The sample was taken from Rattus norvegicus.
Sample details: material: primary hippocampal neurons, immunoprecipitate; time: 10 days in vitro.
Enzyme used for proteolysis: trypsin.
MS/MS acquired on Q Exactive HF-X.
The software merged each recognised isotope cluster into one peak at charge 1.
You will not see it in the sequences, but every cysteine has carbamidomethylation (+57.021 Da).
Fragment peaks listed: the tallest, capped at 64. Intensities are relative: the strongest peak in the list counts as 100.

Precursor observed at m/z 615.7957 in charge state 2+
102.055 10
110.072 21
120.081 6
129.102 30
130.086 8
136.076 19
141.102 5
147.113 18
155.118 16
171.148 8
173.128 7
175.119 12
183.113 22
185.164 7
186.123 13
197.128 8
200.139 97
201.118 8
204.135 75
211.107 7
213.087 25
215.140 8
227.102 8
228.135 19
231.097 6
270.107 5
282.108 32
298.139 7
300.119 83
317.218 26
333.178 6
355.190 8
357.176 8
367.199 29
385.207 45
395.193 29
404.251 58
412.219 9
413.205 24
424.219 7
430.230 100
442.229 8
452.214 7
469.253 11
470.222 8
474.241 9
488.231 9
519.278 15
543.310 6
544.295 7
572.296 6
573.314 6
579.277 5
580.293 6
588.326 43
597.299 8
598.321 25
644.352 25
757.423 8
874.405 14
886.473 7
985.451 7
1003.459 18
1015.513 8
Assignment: NLEDDTLPEGK (99%)
PTMs: none
Elemental formula: C51H83N13O22
Precursor mass error: -0.6 ppm
Intensity explained: 41%
Cleavages seen: 8 of 10
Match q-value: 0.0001
Annotation: {"y(4)": 430.230, "a(2)": 200.139, "y(2)": 204.135, "y(1)-H2O": 129.102, "y(6)": 644.352, "y(4)-NH3": 413.205, "b(2)": 228.135, "y(1)": 147.113, "y(9)": 1003.459, "y(8)": 874.405, "y(2)-H2O": 186.123, "Imm-E": 102.055, "y(4)-H2O": 412.219, "b(3)": 357.176, "y(1)-NH3": 130.086, "y(9)-H2O": 985.451, "b(2)-NH3": 211.107, "y(5)": 543.310, "y(3)": 333.178}